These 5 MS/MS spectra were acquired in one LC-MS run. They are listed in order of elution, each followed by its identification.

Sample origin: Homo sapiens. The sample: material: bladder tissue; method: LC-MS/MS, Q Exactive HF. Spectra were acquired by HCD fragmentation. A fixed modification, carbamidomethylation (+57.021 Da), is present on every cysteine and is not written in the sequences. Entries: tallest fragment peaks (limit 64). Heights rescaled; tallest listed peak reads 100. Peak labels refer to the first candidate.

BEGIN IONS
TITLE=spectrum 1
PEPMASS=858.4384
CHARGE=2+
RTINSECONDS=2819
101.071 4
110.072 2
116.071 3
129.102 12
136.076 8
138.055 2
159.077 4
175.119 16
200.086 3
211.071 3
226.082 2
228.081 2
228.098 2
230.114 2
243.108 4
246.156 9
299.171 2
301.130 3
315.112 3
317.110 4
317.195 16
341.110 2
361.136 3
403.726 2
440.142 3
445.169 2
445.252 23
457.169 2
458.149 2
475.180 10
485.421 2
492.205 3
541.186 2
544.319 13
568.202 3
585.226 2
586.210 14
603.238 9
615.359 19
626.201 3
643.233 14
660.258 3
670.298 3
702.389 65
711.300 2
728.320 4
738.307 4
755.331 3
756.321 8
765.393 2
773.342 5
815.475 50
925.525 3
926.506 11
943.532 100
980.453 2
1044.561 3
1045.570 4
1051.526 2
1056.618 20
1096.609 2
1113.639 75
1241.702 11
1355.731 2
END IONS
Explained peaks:
mz,ion
175.12,y(1) +R
246.16,y(2) +A
317.20,y(3) +A
445.25,y(4) +Q
544.32,y(5) +V
615.36,y(6) +A
702.39,y(7) +S
815.48,y(8) +L
943.53,y(9) +Q
1056.62,y(10) +I
1113.64,y(11) +G
1241.70,y(12) +Q
1355.73,y(13) +N
159.08,b(2) +AS
361.14,b(4) +SD
475.18,b(5) +N
603.24,b(6) +Q
660.26,b(7) +G
773.34,b(8) +I
925.53,y(9)-18
926.51,y(9)-17
1096.61,y(11)-17
228.10,b(3)-18
457.17,b(5)-18
458.15,b(5)-17
585.23,b(6)-18
586.21,b(6)-17
643.23,b(7)-17
755.33,b(8)-18
756.32,b(8)-17
243.11,int. NQ
299.17,int. QGI
317.11,int. SDN
445.17,int. SDNQ
101.07,immonium Q
Plausible peptides:
* ASSDNQGIQLSAVQAAR [99%]
Molecular formula: C69H118N24O27
Monoisotopic mass: 1714.8598 Da
Source protein: Importin subunit alpha-3 (KPNA4, O00629)
Residues the ladder does not order: A1-S2, S3-D4

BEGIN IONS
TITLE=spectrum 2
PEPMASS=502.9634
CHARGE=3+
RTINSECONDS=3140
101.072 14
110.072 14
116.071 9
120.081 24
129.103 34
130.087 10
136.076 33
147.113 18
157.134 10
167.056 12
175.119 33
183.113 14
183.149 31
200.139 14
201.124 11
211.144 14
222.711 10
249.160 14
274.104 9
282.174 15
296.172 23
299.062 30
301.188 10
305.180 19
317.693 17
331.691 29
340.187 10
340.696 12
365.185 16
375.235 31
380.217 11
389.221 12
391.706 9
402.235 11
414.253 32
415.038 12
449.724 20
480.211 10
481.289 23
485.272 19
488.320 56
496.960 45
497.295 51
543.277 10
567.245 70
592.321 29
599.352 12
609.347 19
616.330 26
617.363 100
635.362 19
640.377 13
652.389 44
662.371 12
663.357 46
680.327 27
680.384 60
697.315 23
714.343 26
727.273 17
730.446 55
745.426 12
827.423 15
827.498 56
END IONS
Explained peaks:
mz,ion
175.12,y(1) +R
375.24,y(3) +TV
488.32,y(4) +L
617.36,y(5) +E
730.45,y(6) +L
827.50,y(7) +P
414.25,y(7)^2
640.38,y(11)^2
481.29,b(4)
609.35,b(5) +Q
305.18,b(5)^2
680.38,b(6) +A
340.70,b(6)^2
389.22,b(7)^2 +P
599.35,y(5)-18
592.32,b(5)-17
296.17,b(5)-18^2
662.37,b(6)-18
663.36,b(6)-17
331.69,b(6)-18^2
380.22,b(7)-18^2
101.07,a(1)
200.14,a(2)
652.39,a(6)
496.96,precursor-18^3
183.11,int. TV-18
183.15,int. PL-28
201.12,int. TV
211.14,int. PL
340.19,int. PLE
497.30,precursor-18^3 iso1
Plausible peptides:
* QVRPQAPLELTVR [99%]
Molecular formula: C66H115N21O19
Monoisotopic mass: 1505.8678 Da
Source protein: Protocadherin Fat 2 (FAT2, Q9NYQ8)
Residues the ladder does not order: Q1-V2, R3-P4, T11-V12

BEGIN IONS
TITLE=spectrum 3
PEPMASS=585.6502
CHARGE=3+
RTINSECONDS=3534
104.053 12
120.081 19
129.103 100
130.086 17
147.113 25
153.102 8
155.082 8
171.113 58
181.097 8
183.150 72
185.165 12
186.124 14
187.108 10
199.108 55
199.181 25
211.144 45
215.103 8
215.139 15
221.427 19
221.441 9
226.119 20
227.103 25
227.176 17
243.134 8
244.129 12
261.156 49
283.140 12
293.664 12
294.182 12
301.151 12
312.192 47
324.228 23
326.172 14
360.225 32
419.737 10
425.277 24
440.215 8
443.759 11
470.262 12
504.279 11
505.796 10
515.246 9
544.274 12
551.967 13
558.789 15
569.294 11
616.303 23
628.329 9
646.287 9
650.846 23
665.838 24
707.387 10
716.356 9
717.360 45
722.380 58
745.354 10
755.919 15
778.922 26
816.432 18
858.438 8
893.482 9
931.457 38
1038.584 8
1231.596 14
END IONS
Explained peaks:
mz,ion
147.11,y(1) +K
261.16,y(2) +N
360.23,y(3) +V
293.66,y(5)^2 +PE
717.36,y(6) +M
816.43,y(7) +V
931.46,y(8) +D
558.79,y(10)^2 +GK
1231.60,y(11) +D
616.30,y(11)^2
665.84,y(12)^2 +V
722.38,y(13)^2 +L
778.92,y(14)^2 +I
551.97,y(15)^3 +P
199.11,b(2) +TP
312.19,b(3) +I
425.28,b(4) +L
470.26,b(9)^2
1038.58,b(10) +V
129.10,y(1)-18
130.09,y(1)-17
244.13,y(2)-17
569.29,y(5)-17
181.10,b(2)-18
294.18,b(3)-18
171.11,a(2)
183.15,int. PI-28
186.12,int. GK
187.11,int. VD-28
199.18,int. IL-28
211.14,int. PI
215.10,int. VD
227.10,int. PE
227.18,int. IL
301.15,int. DGK
324.23,int. PIL
326.17,int. PEV
440.22,int. PEVN
104.05,immonium M
Plausible peptides:
* TPILVDGKDVMPEVNK [99%]
Molecular formula: C77H131N19O25S
Monoisotopic mass: 1753.9284 Da
Source protein: Glucose-6-phosphate isomerase (GPI, P06744)
Residues the ladder does not order: G7-K8, P12-E13

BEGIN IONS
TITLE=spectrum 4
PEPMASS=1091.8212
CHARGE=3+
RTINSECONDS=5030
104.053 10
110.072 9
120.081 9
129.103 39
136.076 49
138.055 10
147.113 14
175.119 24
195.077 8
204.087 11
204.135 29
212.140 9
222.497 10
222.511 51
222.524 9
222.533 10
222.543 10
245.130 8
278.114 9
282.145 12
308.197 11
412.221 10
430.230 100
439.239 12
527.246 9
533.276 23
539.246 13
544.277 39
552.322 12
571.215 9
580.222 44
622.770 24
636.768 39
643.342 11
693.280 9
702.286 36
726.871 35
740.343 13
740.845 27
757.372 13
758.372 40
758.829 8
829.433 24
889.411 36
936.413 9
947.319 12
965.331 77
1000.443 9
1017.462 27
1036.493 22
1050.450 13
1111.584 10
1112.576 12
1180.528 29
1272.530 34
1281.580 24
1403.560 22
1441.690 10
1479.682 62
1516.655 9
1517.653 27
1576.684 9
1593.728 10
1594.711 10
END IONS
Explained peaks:
mz,ion
147.11,y(1) +K
204.14,y(2) +G
430.23,y(4) +PE
544.28,y(5) +N
643.34,y(6) +V
758.37,y(7) +D
889.41,y(8) +M
1017.46,y(9) +Q
1180.53,y(10) +Y
1281.58,y(11) +T
1479.68,y(13) +PT
740.34,y(13)^2
1593.73,y(14) +N
129.10,y(1)-18
412.22,y(4)-18
527.25,y(5)-17
1000.44,y(9)-17
1576.68,y(14)-17
245.13,int. LM
278.11,int. YN
308.20,int. PPL
439.24,int. PPLM
552.32,int. PPLML
104.05,immonium M
136.08,immonium Y
Plausible peptides:
* EATCKDTCPPLMLYNPTTYQMDVNPEGK [90%]
Molecular formula: C139H217N35O48S4
Monoisotopic mass: 3272.4498 Da
Source protein: Epidermal growth factor receptor (EGFR, P00533)
Residues the ladder does not order: E1-Y14, P16-T17, P25-E26

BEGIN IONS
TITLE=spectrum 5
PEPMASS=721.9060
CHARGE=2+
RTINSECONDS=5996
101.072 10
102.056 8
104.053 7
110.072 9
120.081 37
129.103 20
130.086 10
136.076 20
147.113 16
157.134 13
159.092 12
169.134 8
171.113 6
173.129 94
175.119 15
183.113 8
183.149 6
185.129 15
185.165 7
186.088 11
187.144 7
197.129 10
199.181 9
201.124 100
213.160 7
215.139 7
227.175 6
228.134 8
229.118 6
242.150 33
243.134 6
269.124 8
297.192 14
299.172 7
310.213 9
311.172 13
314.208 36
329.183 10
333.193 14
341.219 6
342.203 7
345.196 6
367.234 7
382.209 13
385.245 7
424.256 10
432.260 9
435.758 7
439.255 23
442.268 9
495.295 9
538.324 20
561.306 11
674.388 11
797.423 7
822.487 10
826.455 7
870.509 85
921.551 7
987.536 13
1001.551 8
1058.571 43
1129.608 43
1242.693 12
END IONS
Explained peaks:
mz,ion
147.11,y(1) +K
333.19,y(2) +W
432.26,y(3) +V
561.31,y(4) +E
674.39,y(5) +L
870.51,y(7) +PV
435.76,y(7)^2
1001.55,y(8) +M
1058.57,y(9) +G
1129.61,y(10) +A
1242.69,y(11) +I
201.12,b(2) +SI
314.21,b(3) +I
385.25,b(4) +A
442.27,b(5) +G
129.10,y(1)-18
130.09,y(1)-17
183.11,b(2)-18
367.23,b(4)-18
424.26,b(5)-18
173.13,a(2)
157.13,int. IA-28
169.13,int. PV-28
185.13,int. IA
185.17,int. VL-28
197.13,int. PV
199.18,int. II-28
213.16,int. VL
215.14,int. LE-28
227.18,int. II
229.12,int. EV
242.15,int. IAG
243.13,int. LE
310.21,int. PVL
342.20,int. VLE
439.26,int. PVLE
538.32,int. PVLEV
102.06,immonium E
104.05,immonium M
159.09,immonium W
Plausible peptides:
* SIIAGMPVLEVWK [99%]
Molecular formula: C68H111N15O17S
Monoisotopic mass: 1441.8003 Da
Source protein: NAD(P) transhydrogenase, mitochondrial (NNT, Q13423)
Residues the ladder does not order: S1-I2, P7-V8